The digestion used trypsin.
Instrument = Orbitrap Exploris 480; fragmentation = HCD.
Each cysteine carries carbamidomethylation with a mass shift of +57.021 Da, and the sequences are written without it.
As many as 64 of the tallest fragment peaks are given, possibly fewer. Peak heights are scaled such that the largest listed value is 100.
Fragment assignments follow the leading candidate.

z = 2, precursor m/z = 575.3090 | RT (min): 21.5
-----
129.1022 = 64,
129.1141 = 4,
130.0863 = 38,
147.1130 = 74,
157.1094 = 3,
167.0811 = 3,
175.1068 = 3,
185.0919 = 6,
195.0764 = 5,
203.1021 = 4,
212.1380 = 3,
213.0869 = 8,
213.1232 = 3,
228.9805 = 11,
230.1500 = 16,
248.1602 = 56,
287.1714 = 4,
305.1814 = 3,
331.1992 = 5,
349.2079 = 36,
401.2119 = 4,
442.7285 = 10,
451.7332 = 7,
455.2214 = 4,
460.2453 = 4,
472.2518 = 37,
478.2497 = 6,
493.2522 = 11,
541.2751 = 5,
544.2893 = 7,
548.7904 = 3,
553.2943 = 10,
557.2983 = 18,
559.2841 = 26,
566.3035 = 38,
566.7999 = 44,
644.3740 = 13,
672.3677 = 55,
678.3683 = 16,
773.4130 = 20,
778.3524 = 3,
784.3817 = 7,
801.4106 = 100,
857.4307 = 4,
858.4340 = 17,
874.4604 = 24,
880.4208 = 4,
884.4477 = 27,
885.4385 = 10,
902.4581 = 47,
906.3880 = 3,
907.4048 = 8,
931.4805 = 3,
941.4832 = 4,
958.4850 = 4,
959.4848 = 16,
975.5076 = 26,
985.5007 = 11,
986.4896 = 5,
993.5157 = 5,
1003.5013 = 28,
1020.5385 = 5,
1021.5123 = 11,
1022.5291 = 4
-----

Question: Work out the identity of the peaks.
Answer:
129.1022 y1-H2O
129.1141 a1
130.0863 y1-NH3
147.1130 y1
175.1068 int. TT-CO
185.0919 int. TT-H2O
203.1021 int. TT
230.1500 y2-H2O
248.1602 y2
331.1992 y3-H2O
349.2079 y3
401.2119 b7^2
442.7285 b8-H2O^2
451.7332 b8^2
455.2214 b4-NH3
460.2453 y4-H2O
472.2518 b4
478.2497 y4
493.2522 b9-H2O^2
541.2751 b5-H2O
559.2841 b5
566.3035 precursor-H2O^2
566.7999 precursor-NH3^2
644.3740 a6
672.3677 b6
678.3683 y6
773.4130 a7
784.3817 b7-NH3
801.4106 b7
874.4604 a8
880.4208 y8
884.4477 b8-H2O
885.4385 b8-NH3
902.4581 b8
975.5076 y9-H2O
985.5007 b9-H2O
993.5157 y9
1003.5013 b9

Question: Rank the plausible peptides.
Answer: RLSDSLETTK
Reliability: secure

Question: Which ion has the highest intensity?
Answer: m/z 801.4106 = b7; the first 7 residues (RLSDSLE), charge 1+.